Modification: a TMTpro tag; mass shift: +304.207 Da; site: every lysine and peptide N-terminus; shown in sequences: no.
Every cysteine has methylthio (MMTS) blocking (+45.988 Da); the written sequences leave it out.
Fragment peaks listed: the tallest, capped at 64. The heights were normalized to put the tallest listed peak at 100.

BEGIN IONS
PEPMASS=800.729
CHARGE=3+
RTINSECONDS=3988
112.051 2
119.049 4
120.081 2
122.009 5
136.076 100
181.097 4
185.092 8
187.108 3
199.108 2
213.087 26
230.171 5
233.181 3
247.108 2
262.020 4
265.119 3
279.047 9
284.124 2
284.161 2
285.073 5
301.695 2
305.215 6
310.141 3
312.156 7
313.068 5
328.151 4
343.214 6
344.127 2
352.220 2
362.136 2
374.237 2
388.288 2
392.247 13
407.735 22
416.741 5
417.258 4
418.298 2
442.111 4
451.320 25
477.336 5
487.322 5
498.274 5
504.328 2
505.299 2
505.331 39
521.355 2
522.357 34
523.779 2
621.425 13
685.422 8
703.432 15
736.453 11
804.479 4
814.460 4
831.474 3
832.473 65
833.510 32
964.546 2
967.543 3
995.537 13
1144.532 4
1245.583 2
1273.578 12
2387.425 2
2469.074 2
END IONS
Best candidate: SLPTEYCEYMPDVAK
Probability: 99%
Molecular formula: C94[13C]14H168N18[15N]4O32S3
Calculated monoisotopic mass: 2399.1708 Da
Share of listed intensity explained: 83%
Protein: Density-regulated protein (DENR, O43583)
Taxon: Homo sapiens
Neutral mass: 2399.165 Da
Explained peaks: immonium Y 136.076, int PT-H2O 181.097, int PD-CO 185.092, int PT 199.108, int PD 213.087, int CE 279.047, int YC-CO 285.073, tag ion 305.215, int PTE-H2O 310.141, int PDV 312.156, int YC 313.068, int PTE 328.151, int MPD 344.127, b1 392.247, y5^2 417.258, int EYC 442.111, y1 451.320, a2 477.336, b2-H2O 487.322, b2 505.331, y2 522.357, y3 621.425, b4-H2O 685.422, b4 703.432, y4 736.453, a5 804.479, b5-H2O 814.460, b5 832.473, y5 833.510, y6 964.546, a6 967.543, b6 995.537, b7 1144.532, a8 1245.583, b8 1273.578

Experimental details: The sample material stems from Homo sapiens. Experimental condition: strain: LNCaP; material: nuclear lysate. Proteolysis: trypsin. Fragmentation by HCD; spectra measured on Orbitrap Exploris 480.